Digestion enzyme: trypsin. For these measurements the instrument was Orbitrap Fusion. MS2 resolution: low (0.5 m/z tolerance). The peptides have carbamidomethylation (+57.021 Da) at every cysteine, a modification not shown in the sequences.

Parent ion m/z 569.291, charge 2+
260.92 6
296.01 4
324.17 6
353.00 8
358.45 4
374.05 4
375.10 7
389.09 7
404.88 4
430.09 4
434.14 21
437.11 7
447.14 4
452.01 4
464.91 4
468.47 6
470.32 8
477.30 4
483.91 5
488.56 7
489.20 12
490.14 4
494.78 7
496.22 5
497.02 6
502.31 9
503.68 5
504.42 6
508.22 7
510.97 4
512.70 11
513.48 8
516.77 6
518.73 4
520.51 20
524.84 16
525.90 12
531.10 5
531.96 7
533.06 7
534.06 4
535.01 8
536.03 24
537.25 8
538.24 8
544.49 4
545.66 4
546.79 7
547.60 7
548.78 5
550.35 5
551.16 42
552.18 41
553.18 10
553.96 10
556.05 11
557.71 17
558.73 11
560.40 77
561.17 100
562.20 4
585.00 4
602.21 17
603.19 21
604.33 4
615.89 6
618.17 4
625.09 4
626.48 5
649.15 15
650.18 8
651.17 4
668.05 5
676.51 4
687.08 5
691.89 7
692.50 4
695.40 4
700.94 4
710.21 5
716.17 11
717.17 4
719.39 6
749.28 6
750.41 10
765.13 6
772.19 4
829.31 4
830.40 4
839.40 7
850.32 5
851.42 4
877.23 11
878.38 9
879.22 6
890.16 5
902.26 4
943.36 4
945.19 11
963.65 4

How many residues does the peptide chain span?
Number of residues: 9.

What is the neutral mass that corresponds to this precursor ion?
A neutral mass of 1136.567 Da follows from (m/z − 1.00728) × 2.

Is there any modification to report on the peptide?
Yes, namely acetylation on the N-terminus and oxidation on M2.

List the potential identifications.
(ac)-AM(ox)QFLNSLR (0.99)

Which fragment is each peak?
b2 260.92
y3 375.10
b3 389.09
y4 489.20
y4 isotope 490.14
y8 2+ 512.70
b4 536.03
parent-H2O 2+ 560.40
parent-NH3 2+ 561.17
y5 602.21
b5 649.15
b5 isotope 650.18
y6 749.28
b7 850.32
y7 877.23

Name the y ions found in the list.
y3, y4, y5, y6, y7 and y8.

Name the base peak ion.
Ion: parent-NH3 2+. m/z: 561.17. Corresponds to the whole peptide after loss of ammonia.